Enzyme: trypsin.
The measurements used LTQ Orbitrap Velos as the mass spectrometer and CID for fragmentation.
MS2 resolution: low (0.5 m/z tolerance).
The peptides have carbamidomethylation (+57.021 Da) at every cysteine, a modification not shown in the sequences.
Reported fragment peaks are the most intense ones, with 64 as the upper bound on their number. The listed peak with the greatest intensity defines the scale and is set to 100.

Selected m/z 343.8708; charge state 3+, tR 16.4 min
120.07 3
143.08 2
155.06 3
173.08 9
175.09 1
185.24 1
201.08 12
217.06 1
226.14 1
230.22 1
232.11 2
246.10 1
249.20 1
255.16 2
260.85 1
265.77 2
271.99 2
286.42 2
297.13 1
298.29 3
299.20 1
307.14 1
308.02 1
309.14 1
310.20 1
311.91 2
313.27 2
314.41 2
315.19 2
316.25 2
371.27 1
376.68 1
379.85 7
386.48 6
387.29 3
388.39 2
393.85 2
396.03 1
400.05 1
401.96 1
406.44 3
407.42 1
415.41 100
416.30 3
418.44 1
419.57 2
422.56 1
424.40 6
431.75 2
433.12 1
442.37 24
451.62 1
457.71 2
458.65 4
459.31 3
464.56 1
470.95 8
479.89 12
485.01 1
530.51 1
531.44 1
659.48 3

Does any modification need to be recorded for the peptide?
None to report.

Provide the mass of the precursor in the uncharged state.
M = (m/z − 1.00728) × 3 = 1028.591 Da.

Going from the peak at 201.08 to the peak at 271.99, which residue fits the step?
Delta = 70.91; match: alanine (A) (residue mass 71.04).

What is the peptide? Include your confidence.
AEAVEAALKK (99%)

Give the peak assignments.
[(173.08, "a2"), (201.08, "b2"), (265.77, "y5++"), (271.99, "b3"), (379.85, "y7++"), (415.41, "y8++"), (442.37, "b9++ or y4-NH3"), (459.31, "y4"), (479.89, "y9++"), (659.48, "y6")]

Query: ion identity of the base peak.
For m/z 415.41, the assignment is y8++: the last 8 residues (AVEAALKK), charge 2+.

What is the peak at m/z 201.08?
The peak at m/z 201.08 is b2: the first 2 residues (AE), charge 1+.

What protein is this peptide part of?
6-phosphogluconolactonase 3, chloroplastic (PGL3, Q84WW2), residues 288 to 297; the same sequence is also encoded elsewhere (other genes: 2).